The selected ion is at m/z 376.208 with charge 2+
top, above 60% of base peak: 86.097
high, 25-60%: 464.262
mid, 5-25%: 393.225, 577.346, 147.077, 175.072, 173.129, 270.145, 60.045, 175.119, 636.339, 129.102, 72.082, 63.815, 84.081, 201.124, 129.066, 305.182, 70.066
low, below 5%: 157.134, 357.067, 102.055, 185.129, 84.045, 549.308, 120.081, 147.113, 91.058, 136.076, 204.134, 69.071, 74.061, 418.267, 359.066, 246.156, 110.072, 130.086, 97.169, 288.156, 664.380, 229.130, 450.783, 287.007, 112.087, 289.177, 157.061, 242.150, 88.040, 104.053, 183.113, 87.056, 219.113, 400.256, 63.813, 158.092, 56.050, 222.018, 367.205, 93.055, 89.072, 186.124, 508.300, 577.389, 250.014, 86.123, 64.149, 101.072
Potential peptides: {"SSLAFAR": "99%"}
Mods: none; Formula: C33H54N10O10; Theoretical neutral mass: 750.4024 Da; Matched intensity: 64%; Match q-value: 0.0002; Protein match: BcDNA.GH08312 (Sap-r, Q9Y125); Position in protein: 944-950; Organism: Drosophila melanogaster
Peak identities: a(1)+ 60.045 | Imm-L/I 86.097 | Imm-R-NH3 112.087 | Imm-F 120.081 | a(2)+ 147.077 | b(2)-H2O+ 157.061 | LA-CO internal 157.134 | y(1)-NH3+ 158.092 | b(2)+ 175.072 | y(1)+ 175.119 | LA internal 185.129 | AF internal 219.113 | y(2)-NH3+ 229.130 | y(2)+ 246.156 | b(3)-H2O+ 270.145 | b(3)+ 288.156 | y(5)++ 289.177 | precursor-H2O++ 367.205 | y(3)+ 393.225 | y(4)+ 464.262 | y(5)+ 577.346 | y(6)+ 664.380
Likely also present: ISMLTGK/2 at m/z 375.21, with y(1)+ 147.113 | b(2)+ 201.124 | y(2)+ 204.134 | y(3)+ 305.182 | y(4)+ 418.267 | y(5)+ 549.308 | y(6)+ 636.339

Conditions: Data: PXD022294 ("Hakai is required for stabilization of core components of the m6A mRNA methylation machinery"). Biological source: Drosophila melanogaster. Sample details: strain: S2R+; material: cells; genotype: control knockdown (lacZ dsRNA). Protein cleavage by trypsin. MS instrument: Q Exactive Plus | fragmentation: HCD.